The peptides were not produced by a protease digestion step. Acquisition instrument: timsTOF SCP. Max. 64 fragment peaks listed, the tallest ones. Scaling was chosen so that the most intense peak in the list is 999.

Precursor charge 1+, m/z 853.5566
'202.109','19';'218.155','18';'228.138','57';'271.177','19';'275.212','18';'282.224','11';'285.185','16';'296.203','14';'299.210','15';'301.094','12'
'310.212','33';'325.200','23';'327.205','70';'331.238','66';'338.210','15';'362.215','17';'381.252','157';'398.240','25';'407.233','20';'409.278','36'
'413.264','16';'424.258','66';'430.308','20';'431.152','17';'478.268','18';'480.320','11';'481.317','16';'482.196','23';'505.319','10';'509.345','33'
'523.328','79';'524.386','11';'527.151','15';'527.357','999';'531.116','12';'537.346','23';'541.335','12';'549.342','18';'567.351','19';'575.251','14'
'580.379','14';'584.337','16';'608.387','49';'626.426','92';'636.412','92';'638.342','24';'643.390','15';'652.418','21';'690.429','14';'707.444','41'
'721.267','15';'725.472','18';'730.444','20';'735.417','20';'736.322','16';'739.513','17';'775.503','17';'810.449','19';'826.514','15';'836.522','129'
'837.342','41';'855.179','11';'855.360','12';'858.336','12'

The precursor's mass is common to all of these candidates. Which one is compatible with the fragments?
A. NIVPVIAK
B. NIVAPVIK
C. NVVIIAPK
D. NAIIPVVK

(A)
Matched b and y fragment ions: 12 for A, 7 for B, 2 for C and 3 for D.

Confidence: almost certain
Marked peaks: 218.155 is y2, 331.238 is y3, 430.308 is y4, 527.357 is y5, 626.426 is y6, 739.513 is y7, 228.138 is b2, 327.205 is b3, 424.258 is b4, 523.328 is b5, 636.412 is b6, 707.444 is b7, 407.233 is b4-NH3, 505.319 is b5-H2O, 690.429 is b7-NH3, 299.210 is a3, 836.522 is p-NH3, 296.203 is internal VPV, 310.212 is internal IVP, 381.252 is internal PVIA, 409.278 is internal IVPV